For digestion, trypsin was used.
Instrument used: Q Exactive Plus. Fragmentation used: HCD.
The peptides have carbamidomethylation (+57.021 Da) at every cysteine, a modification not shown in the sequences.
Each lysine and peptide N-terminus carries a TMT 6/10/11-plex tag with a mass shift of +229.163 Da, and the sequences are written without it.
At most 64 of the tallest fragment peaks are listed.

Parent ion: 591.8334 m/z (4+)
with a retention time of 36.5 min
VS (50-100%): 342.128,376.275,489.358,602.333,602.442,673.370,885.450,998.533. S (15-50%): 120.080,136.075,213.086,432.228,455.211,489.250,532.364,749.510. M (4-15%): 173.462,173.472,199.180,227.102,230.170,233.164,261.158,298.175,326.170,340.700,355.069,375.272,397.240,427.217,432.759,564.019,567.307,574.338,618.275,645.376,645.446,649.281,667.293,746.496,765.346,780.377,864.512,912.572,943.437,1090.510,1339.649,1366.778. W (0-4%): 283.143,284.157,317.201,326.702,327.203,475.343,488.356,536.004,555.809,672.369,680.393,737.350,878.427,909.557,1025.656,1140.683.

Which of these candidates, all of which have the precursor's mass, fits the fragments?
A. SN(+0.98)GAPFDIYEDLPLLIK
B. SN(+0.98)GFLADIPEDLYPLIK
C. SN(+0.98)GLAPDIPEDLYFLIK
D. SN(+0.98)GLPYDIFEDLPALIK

Select C (SN(+0.98)GLAPDIPEDLYFLIK). Matched fragment ions of the b and y series: 6 for A, 6 for B, 16 for C and 7 for D.

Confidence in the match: very high, 99%
Annotation: y1 376.275, y2 489.358, y3 602.442, y4 749.510, y5 912.572, y6 1025.656, y7 1140.683, y9 1366.778, b1 317.201, b2 432.228, b3 489.250, b4 602.333, b5 673.370, b7 885.450, b8 998.533, b11 1339.649, a4 574.338, a5 645.376, internal-PD 213.086, internal-PE 227.102, internal-FL-CO 233.164, internal-FL 261.158, internal-PDI 326.170, internal-PED 342.128, internal-DIPE 455.211, internal-PEDLY 618.275, internal-PDIPED 667.293, internal-PEDLYF 765.346, immonium F 120.080, immonium Y 136.075, intact tag 230.170